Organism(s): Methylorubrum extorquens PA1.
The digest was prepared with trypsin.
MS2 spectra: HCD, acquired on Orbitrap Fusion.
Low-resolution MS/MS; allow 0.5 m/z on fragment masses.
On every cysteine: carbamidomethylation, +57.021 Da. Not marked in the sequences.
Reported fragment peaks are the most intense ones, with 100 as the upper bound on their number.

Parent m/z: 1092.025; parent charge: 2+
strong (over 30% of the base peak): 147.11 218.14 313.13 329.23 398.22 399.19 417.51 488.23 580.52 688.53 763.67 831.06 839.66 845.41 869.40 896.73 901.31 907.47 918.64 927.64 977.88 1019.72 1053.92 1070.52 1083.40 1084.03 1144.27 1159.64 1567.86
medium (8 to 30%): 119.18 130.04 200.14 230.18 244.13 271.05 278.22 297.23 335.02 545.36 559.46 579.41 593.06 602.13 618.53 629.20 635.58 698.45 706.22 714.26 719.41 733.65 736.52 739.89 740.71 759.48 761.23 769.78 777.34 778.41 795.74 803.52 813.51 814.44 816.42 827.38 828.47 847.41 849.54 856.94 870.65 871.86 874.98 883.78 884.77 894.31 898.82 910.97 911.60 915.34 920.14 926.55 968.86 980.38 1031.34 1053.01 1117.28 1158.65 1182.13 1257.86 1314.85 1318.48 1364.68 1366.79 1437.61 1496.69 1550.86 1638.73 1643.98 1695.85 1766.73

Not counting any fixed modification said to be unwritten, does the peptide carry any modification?
Modifications to report: none.

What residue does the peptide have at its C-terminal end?
Residue: lysine (K).

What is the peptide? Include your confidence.
TQTLTAMYDNRAEAEAAQAK
How sure: 99%

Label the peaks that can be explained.
y(18)++ = 977.88 | precursor-H2O++ = 1083.40 | b(3)-H2O = 313.13 | y(7) = 688.53 | y(5) = 488.23 | y(2) = 218.14 | y(4)-H2O = 399.19 | y(1) = 147.11 | y(14) = 1567.86 | y(11) = 1158.65 | y(1)-NH3 = 130.04 | y(2)-H2O = 200.14 | a(7) = 719.41 | b(2) = 230.18 | b(16) = 1766.73 | b(15) = 1695.85 | y(15) = 1638.73 | b(12) = 1366.79 | b(5) = 545.36 | y(16)++ = 870.65

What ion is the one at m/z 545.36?
Ion b(5) is the peak at m/z 545.36: the first 5 residues (TQTLT), charge 1+.

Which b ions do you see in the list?
b2, b5, b12, b15 and b16.